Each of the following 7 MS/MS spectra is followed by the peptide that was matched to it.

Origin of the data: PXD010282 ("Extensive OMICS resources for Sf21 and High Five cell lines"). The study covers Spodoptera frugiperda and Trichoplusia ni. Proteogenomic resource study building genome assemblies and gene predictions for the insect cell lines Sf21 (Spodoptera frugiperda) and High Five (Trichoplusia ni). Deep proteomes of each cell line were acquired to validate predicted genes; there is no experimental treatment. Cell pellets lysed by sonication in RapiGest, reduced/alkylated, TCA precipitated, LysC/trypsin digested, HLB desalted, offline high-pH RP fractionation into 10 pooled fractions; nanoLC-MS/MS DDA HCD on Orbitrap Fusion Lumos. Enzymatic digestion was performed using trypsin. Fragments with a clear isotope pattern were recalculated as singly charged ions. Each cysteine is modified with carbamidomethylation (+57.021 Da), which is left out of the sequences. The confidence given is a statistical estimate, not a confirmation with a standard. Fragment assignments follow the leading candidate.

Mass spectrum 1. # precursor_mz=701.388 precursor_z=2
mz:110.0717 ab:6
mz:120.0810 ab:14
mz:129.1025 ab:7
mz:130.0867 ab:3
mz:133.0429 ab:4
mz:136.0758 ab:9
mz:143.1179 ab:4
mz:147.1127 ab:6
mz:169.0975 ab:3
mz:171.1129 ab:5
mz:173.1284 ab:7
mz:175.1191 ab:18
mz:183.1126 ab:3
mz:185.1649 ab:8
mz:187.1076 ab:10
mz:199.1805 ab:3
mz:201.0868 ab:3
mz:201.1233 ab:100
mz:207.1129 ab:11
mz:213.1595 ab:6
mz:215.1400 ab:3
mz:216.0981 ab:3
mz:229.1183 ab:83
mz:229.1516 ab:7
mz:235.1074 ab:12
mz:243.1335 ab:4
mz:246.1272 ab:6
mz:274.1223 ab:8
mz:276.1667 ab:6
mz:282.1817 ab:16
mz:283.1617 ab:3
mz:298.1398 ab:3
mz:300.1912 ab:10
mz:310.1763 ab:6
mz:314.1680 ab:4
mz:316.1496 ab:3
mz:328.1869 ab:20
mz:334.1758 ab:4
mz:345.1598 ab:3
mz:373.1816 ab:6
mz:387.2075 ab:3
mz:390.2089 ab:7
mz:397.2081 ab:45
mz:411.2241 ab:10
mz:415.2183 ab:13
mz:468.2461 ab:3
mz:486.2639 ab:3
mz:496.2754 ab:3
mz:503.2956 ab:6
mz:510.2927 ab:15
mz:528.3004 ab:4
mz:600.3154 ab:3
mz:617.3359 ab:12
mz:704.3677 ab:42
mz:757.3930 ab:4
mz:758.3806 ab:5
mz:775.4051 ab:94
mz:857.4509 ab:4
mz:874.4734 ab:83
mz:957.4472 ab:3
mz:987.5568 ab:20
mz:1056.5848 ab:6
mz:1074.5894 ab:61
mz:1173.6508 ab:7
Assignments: 175.1191 y(1)+ +R, 276.1667 y(2)+ +T, 390.2089 y(3)+ +N, 503.2956 y(4)+ +L, 617.3359 y(5)+ +N, 704.3677 y(6)+ +S, 775.4051 y(7)+ +A, 874.4734 y(8)+ +V, 987.5568 y(9)+ +L, 1074.5894 y(10)+ +S, 1173.6508 y(11)+ +V, 229.1183 b(2)+ +DI, 328.1869 b(3)+ +V, 415.2183 b(4)+ +S, 528.3004 b(5)+ +L, 373.1816 y(3)-NH3+, 486.2639 y(4)-NH3+, 600.3154 y(5)-NH3+, 757.3930 y(7)-H2O+, 758.3806 y(7)-NH3+, 857.4509 y(8)-NH3+, 1056.5848 y(10)-H2O+, 310.1763 b(3)-H2O+, 397.2081 b(4)-H2O+, 510.2927 b(5)-H2O+, 201.1233 a(2)+, 300.1912 a(3)+, 143.1179 internal-VA-CO, 169.0975 internal-VS-H2O, 171.1129 internal-VA, 185.1649 internal-IV-CO, 187.1076 internal-VS, 213.1595 internal-IV, 216.0981 internal-NT
Assignment: DIVSLVASNLNTR 0.99
Molecular formula: C59H104N18O21; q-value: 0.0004; Precursor neutral mass: 1400.761 Da

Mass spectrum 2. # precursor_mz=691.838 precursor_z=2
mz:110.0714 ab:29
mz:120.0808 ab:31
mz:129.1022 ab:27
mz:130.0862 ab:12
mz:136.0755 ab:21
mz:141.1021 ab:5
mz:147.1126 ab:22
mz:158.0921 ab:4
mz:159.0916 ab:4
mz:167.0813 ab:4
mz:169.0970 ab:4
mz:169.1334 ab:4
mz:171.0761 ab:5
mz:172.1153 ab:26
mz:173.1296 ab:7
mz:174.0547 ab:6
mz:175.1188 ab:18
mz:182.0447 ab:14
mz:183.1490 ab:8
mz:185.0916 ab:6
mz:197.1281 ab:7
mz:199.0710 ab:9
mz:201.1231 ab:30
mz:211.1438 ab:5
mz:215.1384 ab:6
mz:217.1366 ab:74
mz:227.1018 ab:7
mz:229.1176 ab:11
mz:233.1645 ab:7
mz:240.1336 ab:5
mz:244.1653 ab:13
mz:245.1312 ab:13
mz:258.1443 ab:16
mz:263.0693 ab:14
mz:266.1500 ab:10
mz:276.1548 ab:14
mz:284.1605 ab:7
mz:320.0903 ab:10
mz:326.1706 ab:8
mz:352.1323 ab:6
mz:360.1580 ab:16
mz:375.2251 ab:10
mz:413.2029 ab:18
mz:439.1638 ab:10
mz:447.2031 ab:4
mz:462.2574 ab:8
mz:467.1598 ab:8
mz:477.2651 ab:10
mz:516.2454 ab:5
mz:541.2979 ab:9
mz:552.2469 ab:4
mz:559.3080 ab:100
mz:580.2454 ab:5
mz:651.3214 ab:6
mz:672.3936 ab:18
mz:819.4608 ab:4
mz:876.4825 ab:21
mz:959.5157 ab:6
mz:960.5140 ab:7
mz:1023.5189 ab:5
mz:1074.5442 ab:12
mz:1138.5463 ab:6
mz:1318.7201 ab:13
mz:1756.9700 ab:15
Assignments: 147.1126 y(1)+ +K, 276.1548 y(2)+ +E, 375.2251 y(3)+ +V, 462.2574 y(4)+ +S, 559.3080 y(5)+ +P, 672.3936 y(6)+ +I, 819.4608 y(7)+ +F, 876.4825 y(8)+ +G, 1023.5189 y(9)+ +M(ox), 1138.5463 y(10)+ +D, 245.1312 b(2)+ +ML, 360.1580 b(3)+ +D, 129.1022 y(1)-H2O+, 130.0862 y(1)-NH3+, 258.1443 y(2)-H2O+, 541.2979 y(5)-H2O+, 959.5157 y(9)-CH4SO+, 1074.5442 y(10)-CH4SO+, 217.1366 a(2)+, 167.0813 internal-PS-H2O, 183.1490 internal-IP-CO, 185.0916 internal-PS, 201.1231 internal-LD-CO, 211.1438 internal-IP, 229.1176 internal-LD, 263.0693 internal-DM(ox), 266.1500 internal-PSV-H2O, 284.1605 internal-PSV, 320.0903 internal-DM(ox)G, 352.1323 internal-M(ox)GF, 413.2029 internal-PSVE, 467.1598 internal-DM(ox)GF, 120.0808 imm. F, 960.5140 y(9)-CH4SO+ iso1
Assignment: MLDM(ox)GFIPSVEK 0.99
Molecular formula: C61H99N13O19S2; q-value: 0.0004; Precursor neutral mass: 1381.661 Da

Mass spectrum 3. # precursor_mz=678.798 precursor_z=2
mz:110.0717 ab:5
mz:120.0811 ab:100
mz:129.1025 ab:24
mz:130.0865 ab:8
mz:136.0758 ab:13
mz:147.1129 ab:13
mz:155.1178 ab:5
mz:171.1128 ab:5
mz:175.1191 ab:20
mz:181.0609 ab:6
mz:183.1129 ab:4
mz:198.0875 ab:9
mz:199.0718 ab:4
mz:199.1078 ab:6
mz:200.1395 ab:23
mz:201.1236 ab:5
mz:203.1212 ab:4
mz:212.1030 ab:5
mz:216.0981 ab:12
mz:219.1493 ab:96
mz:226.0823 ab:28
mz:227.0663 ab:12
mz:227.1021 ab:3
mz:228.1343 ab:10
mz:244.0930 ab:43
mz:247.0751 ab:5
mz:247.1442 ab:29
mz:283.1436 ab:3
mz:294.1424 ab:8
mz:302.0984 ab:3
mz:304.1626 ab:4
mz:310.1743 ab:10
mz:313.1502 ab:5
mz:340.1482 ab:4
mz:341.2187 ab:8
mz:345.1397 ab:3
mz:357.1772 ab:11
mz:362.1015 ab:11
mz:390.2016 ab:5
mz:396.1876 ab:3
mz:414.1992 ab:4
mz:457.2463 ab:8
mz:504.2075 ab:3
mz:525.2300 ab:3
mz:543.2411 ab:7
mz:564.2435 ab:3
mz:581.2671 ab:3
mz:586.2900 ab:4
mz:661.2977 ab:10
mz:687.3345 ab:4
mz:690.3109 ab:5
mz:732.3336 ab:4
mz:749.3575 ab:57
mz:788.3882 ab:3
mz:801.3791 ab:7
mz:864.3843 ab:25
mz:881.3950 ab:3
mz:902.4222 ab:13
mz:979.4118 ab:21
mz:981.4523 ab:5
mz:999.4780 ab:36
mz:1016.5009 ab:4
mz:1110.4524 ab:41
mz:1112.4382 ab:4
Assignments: 175.1191 y(1)+ +R, 304.1626 y(2)+ +E, 581.2671 y(4)+ +NY, 749.3575 y(6)+ +AP, 864.3843 y(7)+ +D, 979.4118 y(8)+ +D, 1110.4524 y(9)+ +M, 247.1442 b(2)+ +FV, 564.2435 y(4)-NH3+, 661.2977 y(5)-NH3+, 732.3336 y(6)-NH3+, 219.1493 a(2)+, 212.1030 internal-PN, 247.0751 internal-MD, 302.0984 internal-DDA, 362.1015 internal-MDD, 504.2075 internal-PNYE, 120.0811 imm. F, 136.0758 imm. Y
Assignment: FVMDDAPNYER 0.99
Molecular formula: C59H85N15O20S; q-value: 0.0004; Precursor neutral mass: 1355.581 Da

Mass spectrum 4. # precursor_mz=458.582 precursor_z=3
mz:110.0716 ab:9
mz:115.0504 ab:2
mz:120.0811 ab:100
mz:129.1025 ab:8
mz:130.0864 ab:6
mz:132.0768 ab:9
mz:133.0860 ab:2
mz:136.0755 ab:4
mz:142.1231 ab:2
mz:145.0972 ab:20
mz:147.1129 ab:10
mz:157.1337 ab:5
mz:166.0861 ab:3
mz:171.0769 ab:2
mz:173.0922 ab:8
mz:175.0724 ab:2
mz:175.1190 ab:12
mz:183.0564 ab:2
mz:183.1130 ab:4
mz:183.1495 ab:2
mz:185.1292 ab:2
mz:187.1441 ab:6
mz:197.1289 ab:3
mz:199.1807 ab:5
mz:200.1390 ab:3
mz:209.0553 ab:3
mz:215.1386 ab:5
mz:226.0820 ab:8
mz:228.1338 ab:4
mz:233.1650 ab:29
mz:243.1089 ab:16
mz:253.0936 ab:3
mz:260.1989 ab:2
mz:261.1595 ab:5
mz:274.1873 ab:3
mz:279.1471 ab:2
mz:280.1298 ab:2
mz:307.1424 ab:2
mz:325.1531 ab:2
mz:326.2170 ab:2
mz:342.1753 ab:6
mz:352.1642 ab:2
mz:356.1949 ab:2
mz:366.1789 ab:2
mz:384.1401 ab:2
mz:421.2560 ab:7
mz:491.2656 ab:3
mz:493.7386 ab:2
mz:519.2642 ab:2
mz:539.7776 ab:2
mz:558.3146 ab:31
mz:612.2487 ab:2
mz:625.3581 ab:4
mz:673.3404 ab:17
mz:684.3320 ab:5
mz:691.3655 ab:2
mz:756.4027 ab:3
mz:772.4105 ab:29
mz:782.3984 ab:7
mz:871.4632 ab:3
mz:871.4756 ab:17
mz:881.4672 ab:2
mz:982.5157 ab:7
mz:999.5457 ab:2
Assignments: 175.1190 y(1)+ +R, 274.1873 y(2)+ +V, 421.2560 y(3)+ +F, 558.3146 y(4)+ +H, 673.3404 y(5)+ +D, 772.4105 y(6)+ +V, 871.4756 y(7)+ +V, 999.5457 y(8)+ +Q, 261.1595 b(2)+ +FL, 982.5157 y(8)-NH3+, 491.2656 y(8)-H2O++, 233.1650 a(2)+, 200.1390 internal-LN-CO, 228.1338 internal-LN, 243.1089 internal-NQ, 253.0936 internal-DH, 342.1753 internal-NQV, 352.1642 internal-VDH, 356.1949 internal-LNQ, 110.0716 imm. H, 120.0811 imm. F
Assignment: FLNQVVDHFVR 0.99
Molecular formula: C64H96N18O16; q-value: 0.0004; Precursor neutral mass: 1372.724 Da

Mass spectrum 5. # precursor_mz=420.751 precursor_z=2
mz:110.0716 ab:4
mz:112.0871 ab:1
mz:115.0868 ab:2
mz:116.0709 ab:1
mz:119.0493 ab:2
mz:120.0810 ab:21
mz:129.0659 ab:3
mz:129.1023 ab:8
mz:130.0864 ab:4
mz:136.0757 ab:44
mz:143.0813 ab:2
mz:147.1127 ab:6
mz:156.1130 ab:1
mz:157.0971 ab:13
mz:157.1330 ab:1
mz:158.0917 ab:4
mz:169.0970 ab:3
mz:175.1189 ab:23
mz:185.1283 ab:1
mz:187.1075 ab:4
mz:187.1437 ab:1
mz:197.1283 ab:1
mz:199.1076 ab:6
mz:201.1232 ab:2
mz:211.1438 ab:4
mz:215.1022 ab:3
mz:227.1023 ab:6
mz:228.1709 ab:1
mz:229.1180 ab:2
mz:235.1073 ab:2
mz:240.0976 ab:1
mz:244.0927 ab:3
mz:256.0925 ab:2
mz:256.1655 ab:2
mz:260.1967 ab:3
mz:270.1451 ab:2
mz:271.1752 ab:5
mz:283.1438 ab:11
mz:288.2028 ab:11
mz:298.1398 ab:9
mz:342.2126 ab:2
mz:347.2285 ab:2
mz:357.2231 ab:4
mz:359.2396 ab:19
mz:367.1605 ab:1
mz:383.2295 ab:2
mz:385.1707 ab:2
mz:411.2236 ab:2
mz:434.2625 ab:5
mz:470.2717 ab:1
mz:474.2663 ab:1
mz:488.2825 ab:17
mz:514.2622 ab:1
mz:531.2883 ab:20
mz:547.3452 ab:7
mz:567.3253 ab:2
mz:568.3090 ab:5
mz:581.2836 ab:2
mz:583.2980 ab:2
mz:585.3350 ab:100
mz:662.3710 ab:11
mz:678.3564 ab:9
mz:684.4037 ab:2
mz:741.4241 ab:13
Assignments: 175.1189 y(1)+ +R, 288.2028 y(2)+ +L, 359.2396 y(3)+ +A, 488.2825 y(4)+ +E, 585.3350 y(5)+ +P, 684.4037 y(6)+ +V, 741.4241 y(7)+ +G, 157.0971 b(2)+ +VG, 256.1655 b(3)+ +V, 158.0917 y(1)-NH3+, 271.1752 y(2)-NH3+, 342.2126 y(3)-NH3+, 470.2717 y(4)-H2O+, 567.3253 y(5)-H2O+, 568.3090 y(5)-NH3+, 129.1023 a(2)+, 228.1709 a(3)+, 157.1330 internal-AL-CO, 185.1283 internal-AL, 197.1283 internal-VP, 199.1076 internal-PE-CO, 227.1023 internal-PE, 298.1398 internal-PEA, 411.2236 internal-PEAL, 112.0871 imm. R-NH3
Assignment: VGVPEALR 0.99
Molecular formula: C37H65N11O11; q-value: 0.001; Precursor neutral mass: 839.487 Da

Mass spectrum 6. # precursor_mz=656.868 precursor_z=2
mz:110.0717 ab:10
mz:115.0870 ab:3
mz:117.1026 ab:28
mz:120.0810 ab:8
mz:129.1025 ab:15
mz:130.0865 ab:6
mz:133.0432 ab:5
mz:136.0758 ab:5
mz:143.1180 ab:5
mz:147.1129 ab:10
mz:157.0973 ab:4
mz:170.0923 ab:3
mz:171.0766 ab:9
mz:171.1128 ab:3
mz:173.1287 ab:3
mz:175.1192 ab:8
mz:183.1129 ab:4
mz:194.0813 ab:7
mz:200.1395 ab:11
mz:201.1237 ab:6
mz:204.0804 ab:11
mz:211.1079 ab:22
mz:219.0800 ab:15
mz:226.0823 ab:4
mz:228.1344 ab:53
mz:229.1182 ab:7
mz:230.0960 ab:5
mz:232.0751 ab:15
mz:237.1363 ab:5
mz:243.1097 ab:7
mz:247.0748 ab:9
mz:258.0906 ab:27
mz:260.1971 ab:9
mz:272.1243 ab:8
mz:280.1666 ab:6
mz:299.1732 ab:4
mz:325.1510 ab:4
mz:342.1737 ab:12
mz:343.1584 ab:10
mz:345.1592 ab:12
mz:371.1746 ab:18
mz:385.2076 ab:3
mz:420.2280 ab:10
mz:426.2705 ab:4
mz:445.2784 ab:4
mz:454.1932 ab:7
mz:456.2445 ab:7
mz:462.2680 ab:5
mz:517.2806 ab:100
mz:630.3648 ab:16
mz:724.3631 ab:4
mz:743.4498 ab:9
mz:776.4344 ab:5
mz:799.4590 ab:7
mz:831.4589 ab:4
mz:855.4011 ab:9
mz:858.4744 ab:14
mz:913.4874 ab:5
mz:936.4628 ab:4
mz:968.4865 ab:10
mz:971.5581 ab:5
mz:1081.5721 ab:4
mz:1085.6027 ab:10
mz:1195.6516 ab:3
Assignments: 147.1129 y(1)+ +K, 260.1971 y(2)+ +L, 420.2280 y(3)+ +C, 517.2806 y(4)+ +P, 630.3648 y(5)+ +L, 743.4498 y(6)+ +I, 858.4744 y(7)+ +D, 971.5581 y(8)+ +L, 1085.6027 y(9)+ +N, 228.1344 b(2)+ +VQ, 342.1737 b(3)+ +N, 129.1025 y(1)-H2O+, 130.0865 y(1)-NH3+, 1195.6516 y(10)-H2O+, 211.1079 b(2)-NH3+, 325.1510 b(3)-NH3+, 200.1395 a(2)+, 201.1237 internal-LD-CO, 229.1182 internal-LD, 230.0960 internal-PC-CO, 243.1097 internal-QN, 258.0906 internal-PC, 343.1584 internal-NLD, 371.1746 internal-LPC, 456.2445 internal-NLDI, 133.0432 imm. C(cam)
Assignment: VQNLDILPCLK 0.99
Molecular formula: C58H101N15O17S; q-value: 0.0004; Precursor neutral mass: 1311.721 Da

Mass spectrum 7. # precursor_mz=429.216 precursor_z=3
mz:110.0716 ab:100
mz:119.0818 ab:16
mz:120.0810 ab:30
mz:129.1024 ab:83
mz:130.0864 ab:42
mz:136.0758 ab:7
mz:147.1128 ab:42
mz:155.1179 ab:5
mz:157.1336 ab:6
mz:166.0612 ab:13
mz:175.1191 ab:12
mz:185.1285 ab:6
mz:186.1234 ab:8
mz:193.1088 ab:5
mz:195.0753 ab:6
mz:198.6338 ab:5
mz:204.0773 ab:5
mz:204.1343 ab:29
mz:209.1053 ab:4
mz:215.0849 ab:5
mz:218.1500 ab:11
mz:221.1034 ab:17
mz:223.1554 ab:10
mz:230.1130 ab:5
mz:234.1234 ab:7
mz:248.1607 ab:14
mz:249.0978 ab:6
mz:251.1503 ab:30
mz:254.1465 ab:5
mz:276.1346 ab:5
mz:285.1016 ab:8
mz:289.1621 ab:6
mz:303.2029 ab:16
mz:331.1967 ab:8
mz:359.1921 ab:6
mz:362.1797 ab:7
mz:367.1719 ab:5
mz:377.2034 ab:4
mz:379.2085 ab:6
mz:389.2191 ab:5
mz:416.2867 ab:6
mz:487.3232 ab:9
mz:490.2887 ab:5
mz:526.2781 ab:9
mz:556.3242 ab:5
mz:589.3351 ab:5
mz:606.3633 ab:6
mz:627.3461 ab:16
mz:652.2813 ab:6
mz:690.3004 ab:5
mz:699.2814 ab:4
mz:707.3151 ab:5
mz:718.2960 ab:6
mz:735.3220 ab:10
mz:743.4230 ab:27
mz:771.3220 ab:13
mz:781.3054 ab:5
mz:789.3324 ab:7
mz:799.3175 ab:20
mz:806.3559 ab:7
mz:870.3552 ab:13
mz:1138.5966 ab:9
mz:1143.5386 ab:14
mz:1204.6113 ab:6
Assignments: 147.1128 y(1)+ +K, 204.1343 y(2)+ +G, 303.2029 y(3)+ +V, 416.2867 y(4)+ +I, 487.3232 y(5)+ +A, 1138.5966 y(10)+, 285.1016 b(2)+ +M(ox)H, 799.3175 b(6)+, 870.3552 b(7)+ +A, 129.1024 y(1)-H2O+, 130.0864 y(1)-NH3+, 186.1234 y(2)-H2O+, 221.1034 b(2)-CH4SO+, 735.3220 b(6)-CH4SO+, 781.3054 b(6)-H2O+, 806.3559 b(7)-CH4SO+, 771.3220 a(6)+, 110.0716 imm. H, 120.0810 imm. F
Assignment: M(ox)HEFTHAIVGK 0.99
Molecular formula: C57H88N16O16S; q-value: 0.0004; Precursor neutral mass: 1284.626 Da